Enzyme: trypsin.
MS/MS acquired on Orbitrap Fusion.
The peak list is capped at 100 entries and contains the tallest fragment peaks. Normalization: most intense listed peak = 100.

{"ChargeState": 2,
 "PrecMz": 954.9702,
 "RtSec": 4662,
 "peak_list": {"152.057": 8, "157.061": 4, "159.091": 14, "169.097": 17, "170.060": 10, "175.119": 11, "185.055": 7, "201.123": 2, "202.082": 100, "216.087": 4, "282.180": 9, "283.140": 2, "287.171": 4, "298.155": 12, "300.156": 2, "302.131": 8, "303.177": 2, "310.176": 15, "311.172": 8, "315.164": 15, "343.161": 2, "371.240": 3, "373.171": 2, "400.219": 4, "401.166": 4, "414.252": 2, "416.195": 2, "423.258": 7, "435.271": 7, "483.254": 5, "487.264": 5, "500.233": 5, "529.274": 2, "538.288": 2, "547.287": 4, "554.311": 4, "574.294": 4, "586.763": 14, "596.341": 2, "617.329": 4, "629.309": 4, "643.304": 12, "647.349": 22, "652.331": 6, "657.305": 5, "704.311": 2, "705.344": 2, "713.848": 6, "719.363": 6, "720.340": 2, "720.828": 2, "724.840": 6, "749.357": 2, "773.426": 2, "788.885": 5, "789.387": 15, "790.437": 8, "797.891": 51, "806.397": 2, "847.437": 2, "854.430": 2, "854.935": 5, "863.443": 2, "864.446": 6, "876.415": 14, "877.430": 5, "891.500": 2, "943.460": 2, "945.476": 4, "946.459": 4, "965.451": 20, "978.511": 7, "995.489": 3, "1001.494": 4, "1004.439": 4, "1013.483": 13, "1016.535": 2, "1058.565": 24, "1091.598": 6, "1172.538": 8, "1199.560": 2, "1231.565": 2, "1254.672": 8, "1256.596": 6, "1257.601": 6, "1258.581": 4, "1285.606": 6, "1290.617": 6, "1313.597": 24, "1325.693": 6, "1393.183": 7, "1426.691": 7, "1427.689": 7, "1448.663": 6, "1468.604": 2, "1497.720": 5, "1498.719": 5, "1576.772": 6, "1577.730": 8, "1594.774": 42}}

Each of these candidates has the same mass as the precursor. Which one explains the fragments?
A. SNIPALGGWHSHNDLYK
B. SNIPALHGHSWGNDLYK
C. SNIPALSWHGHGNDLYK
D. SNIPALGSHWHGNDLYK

(A)
Matched b and y ion counts: 24 for A, 19 for B, 19 for C and 20 for D.

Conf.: near certain
Identified fragments: y2 (310.176) | y3 (423.258) | y4 (538.288) | y5 (652.331) | y6 (789.387) | y7 (876.415) | y8 (1013.483) | y9 (1199.560) | y10 (1256.596) | y11 (1313.597) | y11²⁺ (657.305) | y12 (1426.691) | y12²⁺ (713.848) | y13 (1497.720) | y13²⁺ (749.357) | y14 (1594.774) | y14²⁺ (797.891) | y15²⁺ (854.430) | b2 (202.082) | b3 (315.164) | b5 (483.254) | b6 (596.341) | b12 (1257.601) | b12²⁺ (629.309) | y12-NH3²⁺ (705.344) | y14-H2O (1576.772) | y14-NH3 (1577.730) | y14-H2O²⁺ (788.885) | b2-NH3 (185.055) | a3 (287.171) | precursor-NH3²⁺ (946.459) | int PA (169.097) | int IPA (282.180) | int NDL (343.161) | imm(W) (159.091) | y12 13C (1427.689) | y13 13C (1498.719)